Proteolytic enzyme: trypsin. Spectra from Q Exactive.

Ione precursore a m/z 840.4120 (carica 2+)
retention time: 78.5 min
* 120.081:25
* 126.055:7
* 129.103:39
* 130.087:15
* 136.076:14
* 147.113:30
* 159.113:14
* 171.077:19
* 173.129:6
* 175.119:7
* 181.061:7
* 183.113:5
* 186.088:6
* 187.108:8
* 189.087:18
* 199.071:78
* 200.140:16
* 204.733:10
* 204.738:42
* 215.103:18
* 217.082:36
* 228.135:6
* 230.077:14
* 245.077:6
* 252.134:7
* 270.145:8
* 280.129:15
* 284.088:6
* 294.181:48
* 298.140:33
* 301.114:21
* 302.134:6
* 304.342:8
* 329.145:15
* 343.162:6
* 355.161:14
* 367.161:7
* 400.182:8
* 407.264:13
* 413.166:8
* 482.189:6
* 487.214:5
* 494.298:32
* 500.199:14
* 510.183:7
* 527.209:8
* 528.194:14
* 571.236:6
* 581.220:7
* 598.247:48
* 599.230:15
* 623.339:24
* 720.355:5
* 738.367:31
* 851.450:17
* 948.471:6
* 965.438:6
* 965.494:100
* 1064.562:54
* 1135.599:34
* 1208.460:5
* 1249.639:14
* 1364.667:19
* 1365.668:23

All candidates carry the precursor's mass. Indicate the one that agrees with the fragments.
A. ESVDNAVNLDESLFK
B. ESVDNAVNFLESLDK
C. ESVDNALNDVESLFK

Candidate A: ESVDNAVNLDESLFK.

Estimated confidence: almost certain, 99%
What each peak is: immonium F 120.081, y1-H2O 129.103, y1-NH3 130.087, y1 147.113, internal SV-CO 159.113, internal NA 186.088, internal SV 187.108, a2 189.087, b2-H2O 199.071, internal NL-CO 200.140, internal VD 215.103, b2 217.082, internal NL 228.135, internal DN 230.077, internal DE 245.077, y2 294.181, b3-H2O 298.140, internal DNA 301.114, internal SVD 302.134, internal VDN 329.145, internal NLD 343.162, internal VDNA 400.182, y3 407.264, b4-H2O 413.166, y4 494.298, b5-H2O 527.209, b5-NH3 528.194, b6-H2O 598.247, b6-NH3 599.230, y5 623.339, y6-H2O 720.355, y6 738.367, y7 851.450, y8-NH3 948.471, y8 965.494, y9 1064.562, y10 1135.599, y11 1249.639, y12 1364.667, y12 13C 1365.668